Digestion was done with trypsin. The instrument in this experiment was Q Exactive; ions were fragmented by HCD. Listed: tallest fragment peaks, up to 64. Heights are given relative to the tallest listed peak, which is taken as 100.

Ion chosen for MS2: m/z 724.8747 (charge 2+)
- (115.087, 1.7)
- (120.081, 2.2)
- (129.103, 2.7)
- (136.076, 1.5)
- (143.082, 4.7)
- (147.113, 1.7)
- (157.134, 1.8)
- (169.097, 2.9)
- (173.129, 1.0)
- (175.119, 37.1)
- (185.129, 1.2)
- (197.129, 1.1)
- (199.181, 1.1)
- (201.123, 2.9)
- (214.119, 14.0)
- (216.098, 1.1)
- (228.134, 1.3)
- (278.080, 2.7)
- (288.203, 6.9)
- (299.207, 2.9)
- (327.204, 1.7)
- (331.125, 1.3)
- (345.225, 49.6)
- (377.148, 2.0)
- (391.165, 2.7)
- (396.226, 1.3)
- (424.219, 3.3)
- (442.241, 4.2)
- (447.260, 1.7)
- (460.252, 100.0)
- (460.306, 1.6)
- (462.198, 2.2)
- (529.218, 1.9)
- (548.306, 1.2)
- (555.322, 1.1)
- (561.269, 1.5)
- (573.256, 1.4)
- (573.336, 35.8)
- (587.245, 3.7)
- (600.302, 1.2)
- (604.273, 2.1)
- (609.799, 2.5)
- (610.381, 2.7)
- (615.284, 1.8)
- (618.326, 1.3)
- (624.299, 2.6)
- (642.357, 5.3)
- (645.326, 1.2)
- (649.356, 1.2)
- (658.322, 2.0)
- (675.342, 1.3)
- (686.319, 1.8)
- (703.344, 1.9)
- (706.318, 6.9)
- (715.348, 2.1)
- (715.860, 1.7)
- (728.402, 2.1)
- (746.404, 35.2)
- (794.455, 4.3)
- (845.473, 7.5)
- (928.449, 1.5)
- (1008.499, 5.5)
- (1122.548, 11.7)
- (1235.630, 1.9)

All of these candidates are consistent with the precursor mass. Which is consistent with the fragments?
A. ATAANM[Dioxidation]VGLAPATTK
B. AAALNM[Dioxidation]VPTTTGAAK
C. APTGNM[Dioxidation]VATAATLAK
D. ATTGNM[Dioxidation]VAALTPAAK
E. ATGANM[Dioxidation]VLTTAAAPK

Option B. Matched b and y fragment ions: 1 for A, 14 for B, 2 for C, 1 for D and 1 for E.

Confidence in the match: 0.90
Fragment ions: 115.09 a2, 129.10 y1-18, 143.08 b2, 147.11 y1, 201.12 y2-17, 214.12 b3, 299.21 a4, 327.20 b4, 377.15 internal NM[Dioxidation]V, 391.17 internal LNM[Dioxidation], 424.22 b5-17, 447.26 y5, 548.31 y6, 587.25 b6-17, 604.27 b6, 609.80 y12-17^2, 645.33 y13-17^2, 649.36 y7, 686.32 b7-17, 703.34 b7, 746.40 y8, 845.47 y9, 1008.50 y10, 1122.55 y11, 1235.63 y12